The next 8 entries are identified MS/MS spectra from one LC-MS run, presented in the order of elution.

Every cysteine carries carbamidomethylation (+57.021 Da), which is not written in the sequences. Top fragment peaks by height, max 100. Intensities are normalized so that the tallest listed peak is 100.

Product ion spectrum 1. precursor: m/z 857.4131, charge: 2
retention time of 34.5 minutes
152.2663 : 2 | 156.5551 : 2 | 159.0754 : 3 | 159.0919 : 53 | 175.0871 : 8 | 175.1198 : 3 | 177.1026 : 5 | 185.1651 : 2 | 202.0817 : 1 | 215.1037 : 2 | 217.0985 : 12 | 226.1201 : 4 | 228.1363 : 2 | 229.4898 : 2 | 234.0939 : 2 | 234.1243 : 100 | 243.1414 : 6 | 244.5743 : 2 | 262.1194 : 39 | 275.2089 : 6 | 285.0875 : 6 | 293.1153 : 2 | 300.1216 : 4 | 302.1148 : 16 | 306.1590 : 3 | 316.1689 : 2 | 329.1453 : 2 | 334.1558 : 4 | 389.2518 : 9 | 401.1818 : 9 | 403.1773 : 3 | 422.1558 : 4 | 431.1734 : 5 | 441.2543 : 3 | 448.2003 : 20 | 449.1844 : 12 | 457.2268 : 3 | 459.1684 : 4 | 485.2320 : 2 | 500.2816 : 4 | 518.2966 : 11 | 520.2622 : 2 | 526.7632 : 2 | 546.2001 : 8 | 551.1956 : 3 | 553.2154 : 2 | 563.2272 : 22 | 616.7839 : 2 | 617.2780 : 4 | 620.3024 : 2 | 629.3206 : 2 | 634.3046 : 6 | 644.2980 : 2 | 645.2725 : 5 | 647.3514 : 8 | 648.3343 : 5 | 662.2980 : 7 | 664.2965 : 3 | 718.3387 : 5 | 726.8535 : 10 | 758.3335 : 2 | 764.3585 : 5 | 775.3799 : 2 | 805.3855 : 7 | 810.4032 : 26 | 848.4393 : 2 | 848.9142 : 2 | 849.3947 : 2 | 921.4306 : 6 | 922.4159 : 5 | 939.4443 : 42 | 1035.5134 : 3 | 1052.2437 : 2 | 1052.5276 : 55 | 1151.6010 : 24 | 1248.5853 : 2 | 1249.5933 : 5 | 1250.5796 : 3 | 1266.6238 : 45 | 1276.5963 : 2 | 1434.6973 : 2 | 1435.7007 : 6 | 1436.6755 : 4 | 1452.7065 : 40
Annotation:
- 275.2089: y2 +KK
- 389.2518: y3 +N
- 518.2966: y4 +E
- 810.4032: y6 +YE
- 939.4443: y7 +E
- 1052.5276: y8 +I
- 526.7632: y8^2
- 1151.6010: y9 +V
- 1266.6238: y10 +D
- 1452.7065: y11 +W
- 726.8535: y11^2
- 262.1194: b2 +NF
- 448.2003: b3 +W
- 563.2272: b4 +D
- 662.2980: b5 +V
- 775.3799: b6 +I
- 500.2816: y4-H2O
- 921.4306: y7-H2O
- 922.4159: y7-NH3
- 1249.5933: y10-NH3
- 1434.6973: y11-H2O
- 718.3387: y11-NH3^2
- 431.1734: b3-NH3
- 546.2001: b4-NH3
- 645.2725: b5-NH3
- 234.1243: a2
- 634.3046: a5
- 215.1037: internal DV
- 293.1153: internal EY
- 302.1148: internal WD
- 306.1590: internal FW-CO
- 334.1558: internal FW
- 401.1818: internal WDV
- 422.1558: internal EYE
- 449.1844: internal FWD
- 159.0919: imm W
Potential peptides:
1. NFWDVIEYEENKK	99%

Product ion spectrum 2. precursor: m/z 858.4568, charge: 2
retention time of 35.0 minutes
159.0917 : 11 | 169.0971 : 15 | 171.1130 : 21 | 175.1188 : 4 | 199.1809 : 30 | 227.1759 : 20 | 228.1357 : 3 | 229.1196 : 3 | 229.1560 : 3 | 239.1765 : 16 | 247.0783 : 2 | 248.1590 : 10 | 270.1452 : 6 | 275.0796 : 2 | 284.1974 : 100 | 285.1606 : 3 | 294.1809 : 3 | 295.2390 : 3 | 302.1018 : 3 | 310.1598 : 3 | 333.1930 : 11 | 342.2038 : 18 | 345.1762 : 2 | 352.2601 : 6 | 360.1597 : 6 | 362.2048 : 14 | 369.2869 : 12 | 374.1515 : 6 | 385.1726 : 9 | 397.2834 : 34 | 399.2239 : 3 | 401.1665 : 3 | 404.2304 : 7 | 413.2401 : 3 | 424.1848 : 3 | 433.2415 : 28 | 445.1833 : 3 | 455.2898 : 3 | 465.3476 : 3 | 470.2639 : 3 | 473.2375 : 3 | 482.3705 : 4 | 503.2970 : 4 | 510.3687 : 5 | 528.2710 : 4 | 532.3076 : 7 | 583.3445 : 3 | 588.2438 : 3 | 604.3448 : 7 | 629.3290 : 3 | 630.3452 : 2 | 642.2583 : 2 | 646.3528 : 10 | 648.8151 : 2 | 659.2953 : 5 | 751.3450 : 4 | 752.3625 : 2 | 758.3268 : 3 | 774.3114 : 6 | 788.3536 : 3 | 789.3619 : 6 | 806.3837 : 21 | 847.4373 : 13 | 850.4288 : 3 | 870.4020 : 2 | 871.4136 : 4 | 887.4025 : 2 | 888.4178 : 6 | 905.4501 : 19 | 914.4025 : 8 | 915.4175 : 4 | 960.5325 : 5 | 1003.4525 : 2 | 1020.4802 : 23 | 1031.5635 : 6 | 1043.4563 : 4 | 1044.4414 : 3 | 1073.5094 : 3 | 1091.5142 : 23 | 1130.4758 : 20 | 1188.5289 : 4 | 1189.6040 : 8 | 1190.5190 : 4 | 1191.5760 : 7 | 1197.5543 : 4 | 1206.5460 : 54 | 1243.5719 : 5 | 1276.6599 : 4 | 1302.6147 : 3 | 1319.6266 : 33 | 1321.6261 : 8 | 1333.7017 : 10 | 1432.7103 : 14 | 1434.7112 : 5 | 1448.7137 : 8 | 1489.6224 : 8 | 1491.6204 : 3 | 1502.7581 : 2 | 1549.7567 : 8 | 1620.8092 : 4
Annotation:
- 248.1590: y2 +TK
- 362.2048: y3 +N
- 433.2415: y4 +A
- 532.3076: y5 +V
- 646.3528: y6 +N
- 806.3837: y7 +C
- 905.4501: y8 +V
- 1020.4802: y9 +D
- 1091.5142: y10 +A
- 1206.5460: y11 +D
- 1319.6266: y12 +L
- 1432.7103: y13 +L
- 171.1130: b2 +GI
- 284.1974: b3 +I
- 397.2834: b4 +L
- 510.3687: b5 +L
- 345.1762: y3-NH3
- 629.3290: y6-NH3
- 789.3619: y7-NH3
- 888.4178: y8-NH3
- 1003.4525: y9-NH3
- 1073.5094: y10-H2O
- 1188.5289: y11-H2O
- 1302.6147: y12-NH3
- 369.2869: a4
- 482.3705: a5
- 199.1809: internal II-CO
- 227.1759: internal II
- 229.1196: internal LD
- 275.0796: internal CN
- 342.2038: internal LLD
- 374.1515: internal VCN
- 401.1665: internal DADV
- 413.2401: internal LLDA
- 455.2898: internal ILLD
Potential peptides:
1. GIILLDADVCNVANTK	99%

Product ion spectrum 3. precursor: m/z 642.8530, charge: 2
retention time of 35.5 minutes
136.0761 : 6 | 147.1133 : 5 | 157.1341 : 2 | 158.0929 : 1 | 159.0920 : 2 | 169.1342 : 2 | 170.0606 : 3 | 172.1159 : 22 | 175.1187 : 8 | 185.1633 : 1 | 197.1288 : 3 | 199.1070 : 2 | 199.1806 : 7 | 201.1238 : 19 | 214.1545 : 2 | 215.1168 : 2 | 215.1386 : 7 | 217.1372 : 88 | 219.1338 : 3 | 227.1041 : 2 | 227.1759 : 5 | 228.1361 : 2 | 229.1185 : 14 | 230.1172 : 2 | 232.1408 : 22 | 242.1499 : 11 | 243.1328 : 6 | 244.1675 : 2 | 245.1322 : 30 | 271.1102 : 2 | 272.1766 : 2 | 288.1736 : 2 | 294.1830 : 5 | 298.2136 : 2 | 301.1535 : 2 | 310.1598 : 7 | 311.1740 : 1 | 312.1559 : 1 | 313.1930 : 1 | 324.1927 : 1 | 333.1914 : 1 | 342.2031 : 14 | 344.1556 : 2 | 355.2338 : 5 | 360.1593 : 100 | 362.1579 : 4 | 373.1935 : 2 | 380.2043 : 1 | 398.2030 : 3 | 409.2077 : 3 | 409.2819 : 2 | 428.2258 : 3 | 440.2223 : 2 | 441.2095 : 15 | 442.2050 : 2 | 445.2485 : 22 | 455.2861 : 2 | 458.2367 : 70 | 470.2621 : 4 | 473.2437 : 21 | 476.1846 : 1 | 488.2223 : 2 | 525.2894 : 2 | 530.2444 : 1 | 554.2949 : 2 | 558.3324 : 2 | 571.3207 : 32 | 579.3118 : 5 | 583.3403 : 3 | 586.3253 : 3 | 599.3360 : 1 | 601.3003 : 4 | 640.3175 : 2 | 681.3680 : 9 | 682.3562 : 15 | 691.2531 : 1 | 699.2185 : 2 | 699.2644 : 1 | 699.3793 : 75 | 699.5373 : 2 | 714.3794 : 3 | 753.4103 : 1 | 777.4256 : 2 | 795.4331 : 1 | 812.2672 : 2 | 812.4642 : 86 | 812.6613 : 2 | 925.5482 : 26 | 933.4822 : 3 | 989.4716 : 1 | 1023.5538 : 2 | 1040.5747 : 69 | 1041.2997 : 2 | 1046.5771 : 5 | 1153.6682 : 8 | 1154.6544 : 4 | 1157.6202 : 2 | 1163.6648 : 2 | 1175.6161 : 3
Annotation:
- 175.1187: y1 +R
- 232.1408: y2 +G
- 458.2367: y4 +PE
- 571.3207: y5 +I
- 699.3793: y6 +Q
- 812.4642: y7 +I
- 925.5482: y8 +I
- 1040.5747: y9 +D
- 1153.6682: y10 +L
- 245.1322: b2 +ML
- 360.1593: b3 +D
- 473.2437: b4 +I
- 586.3253: b5 +I
- 714.3794: b6 +Q
- 158.0929: y1-NH3
- 215.1168: y2-NH3
- 344.1556: y3-NH3
- 440.2223: y4-H2O
- 441.2095: y4-NH3
- 554.2949: y5-NH3
- 681.3680: y6-H2O
- 682.3562: y6-NH3
- 795.4331: y7-NH3
- 1023.5538: y9-NH3
- 217.1372: a2
- 445.2485: a4
- 558.3324: a5
- 199.1070: internal PE-CO
- 199.1806: internal II-CO
- 201.1238: internal LD-CO
- 214.1545: internal IQ-CO
- 227.1041: internal PE
- 227.1759: internal II
- 229.1185: internal LD
- 242.1499: internal IQ
- 342.2031: internal LDI
- 355.2338: internal IIQ
- 455.2861: internal LDII
- 470.2621: internal DIIQ
Potential peptides:
1. MLDIIQIPEGR	99%

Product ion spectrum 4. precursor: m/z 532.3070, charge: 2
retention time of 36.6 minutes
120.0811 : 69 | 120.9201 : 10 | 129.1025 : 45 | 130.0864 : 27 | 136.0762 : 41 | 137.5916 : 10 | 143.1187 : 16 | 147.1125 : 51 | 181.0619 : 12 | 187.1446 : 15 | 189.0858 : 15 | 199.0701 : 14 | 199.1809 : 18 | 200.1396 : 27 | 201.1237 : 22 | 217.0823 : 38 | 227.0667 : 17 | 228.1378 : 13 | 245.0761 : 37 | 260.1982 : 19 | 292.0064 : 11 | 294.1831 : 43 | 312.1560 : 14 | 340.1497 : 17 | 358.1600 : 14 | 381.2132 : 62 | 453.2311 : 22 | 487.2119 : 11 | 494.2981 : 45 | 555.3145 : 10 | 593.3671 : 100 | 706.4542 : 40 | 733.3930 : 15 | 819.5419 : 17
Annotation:
- 147.1125: y1 +K
- 294.1831: y2 +F
- 381.2132: y3 +S
- 494.2981: y4 +L
- 593.3671: y5 +V
- 706.4542: y6 +I
- 819.5419: y7 +L
- 245.0761: b2 +ED
- 358.1600: b3 +L
- 129.1025: y1-H2O
- 130.0864: y1-NH3
- 227.0667: b2-H2O
- 340.1497: b3-H2O
- 453.2311: b4-H2O
- 217.0823: a2
- 201.1237: internal LS
- 120.0811: imm F
Potential peptides:
1. EDLIVLSFK	99%

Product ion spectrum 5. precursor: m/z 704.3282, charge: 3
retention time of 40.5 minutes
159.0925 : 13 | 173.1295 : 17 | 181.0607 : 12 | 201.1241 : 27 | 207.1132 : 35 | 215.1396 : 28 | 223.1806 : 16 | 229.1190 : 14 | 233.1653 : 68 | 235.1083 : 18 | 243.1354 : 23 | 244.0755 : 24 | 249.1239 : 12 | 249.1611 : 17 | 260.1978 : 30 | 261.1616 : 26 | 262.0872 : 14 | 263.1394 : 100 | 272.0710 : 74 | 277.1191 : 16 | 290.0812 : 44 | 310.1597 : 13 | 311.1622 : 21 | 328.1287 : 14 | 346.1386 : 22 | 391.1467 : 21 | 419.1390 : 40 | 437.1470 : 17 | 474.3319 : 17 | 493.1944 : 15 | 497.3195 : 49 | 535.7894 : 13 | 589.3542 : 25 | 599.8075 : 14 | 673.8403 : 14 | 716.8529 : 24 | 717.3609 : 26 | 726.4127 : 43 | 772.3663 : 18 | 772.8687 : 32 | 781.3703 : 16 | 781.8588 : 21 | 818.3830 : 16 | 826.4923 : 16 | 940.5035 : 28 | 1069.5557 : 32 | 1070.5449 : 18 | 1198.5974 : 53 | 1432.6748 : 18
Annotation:
- 260.1978: y2 +LK
- 474.3319: y4 +TI
- 589.3542: y5 +D
- 726.4127: y6 +H
- 940.5035: y8 +DV
- 1069.5557: y9 +E
- 1198.5974: y10 +E
- 599.8075: y10^2
- 1432.6748: y12 +SF
- 716.8529: y12^2
- 781.3703: y13^2 +E
- 290.0812: b2 +EC
- 437.1470: b3 +F
- 772.3663: y13-H2O^2
- 772.8687: y13-NH3^2
- 272.0710: b2-H2O
- 419.1390: b3-H2O
- 262.0872: a2
- 207.1132: internal SF-CO
- 215.1396: internal TI
- 233.1653: internal FI-CO
- 235.1083: internal SF
- 243.1354: internal IE
- 249.1239: internal FE-CO
- 261.1616: internal FI
- 277.1191: internal FE
- 493.1944: internal ESFE
- 717.3609: y12^2 13C
Potential peptides:
1. ECFIESFEEDVHDTILK	99%

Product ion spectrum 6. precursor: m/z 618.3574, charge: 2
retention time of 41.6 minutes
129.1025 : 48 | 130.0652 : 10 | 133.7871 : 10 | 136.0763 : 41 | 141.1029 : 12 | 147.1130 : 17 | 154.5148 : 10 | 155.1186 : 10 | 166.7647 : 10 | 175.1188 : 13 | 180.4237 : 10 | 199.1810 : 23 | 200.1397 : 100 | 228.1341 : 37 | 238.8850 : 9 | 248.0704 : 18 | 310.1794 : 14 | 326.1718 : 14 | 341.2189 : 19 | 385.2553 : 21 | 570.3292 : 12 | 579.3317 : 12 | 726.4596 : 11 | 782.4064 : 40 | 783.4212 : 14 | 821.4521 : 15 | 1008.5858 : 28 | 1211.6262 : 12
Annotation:
- 147.1130: y1 +K
- 310.1794: y2 +Y
- 570.3292: y4 +LF
- 782.4064: y6 +PD
- 1008.5858: y8 +LL
- 228.1341: b2 +NI
- 341.2189: b3 +L
- 129.1025: y1-H2O
- 200.1397: a2
- 326.1718: internal LPD
- 136.0763: imm Y
Potential peptides:
1. NILLPDLFYK	99%

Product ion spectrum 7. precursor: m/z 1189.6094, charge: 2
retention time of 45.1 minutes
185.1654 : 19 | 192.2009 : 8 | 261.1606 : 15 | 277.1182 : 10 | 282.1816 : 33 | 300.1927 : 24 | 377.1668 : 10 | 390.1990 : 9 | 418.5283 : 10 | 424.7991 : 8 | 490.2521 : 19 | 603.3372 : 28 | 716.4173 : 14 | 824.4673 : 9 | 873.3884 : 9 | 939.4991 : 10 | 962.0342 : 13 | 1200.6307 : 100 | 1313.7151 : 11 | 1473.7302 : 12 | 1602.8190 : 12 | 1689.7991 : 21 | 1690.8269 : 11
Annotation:
- 377.1668: y3 +DDK
- 490.2521: y4 +L
- 603.3372: y5 +L
- 716.4173: y6 +I
- 1200.6307: y10
- 1313.7151: y11 +I
- 300.1927: b3 +LVS
- 282.1816: b3-H2O
- 185.1654: a2
- 261.1606: internal IF
- 277.1182: internal FE
Potential peptides:
1. LVSIFESECIPNSWILLDDK	90%

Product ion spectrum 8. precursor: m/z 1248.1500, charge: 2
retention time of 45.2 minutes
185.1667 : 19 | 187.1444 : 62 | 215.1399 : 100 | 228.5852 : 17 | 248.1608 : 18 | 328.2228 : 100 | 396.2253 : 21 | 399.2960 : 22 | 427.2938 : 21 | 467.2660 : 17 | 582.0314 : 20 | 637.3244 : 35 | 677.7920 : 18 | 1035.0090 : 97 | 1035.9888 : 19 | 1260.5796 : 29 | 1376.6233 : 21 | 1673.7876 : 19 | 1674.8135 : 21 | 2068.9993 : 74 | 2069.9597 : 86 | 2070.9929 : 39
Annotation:
- 248.1608: y2 +TK
- 637.3244: y5 +PYE
- 1260.5796: y10
- 1673.7876: y14
- 2068.9993: y19
- 1035.0090: y19^2
- 215.1399: b2 +TL
- 328.2228: b3 +L
- 427.2938: b4 +V
- 187.1444: a2
- 399.2960: a4
- 396.2253: internal PGAGI
- 467.2660: internal PGAGIA
Potential peptides:
1. TLLVPGAGIANIDTFFNNPYETK	90%

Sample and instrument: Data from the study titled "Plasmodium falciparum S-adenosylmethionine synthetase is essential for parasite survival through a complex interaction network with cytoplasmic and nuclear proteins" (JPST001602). Proteins were subjected to digestion with trypsin. How were the ions fragmented? By HCD.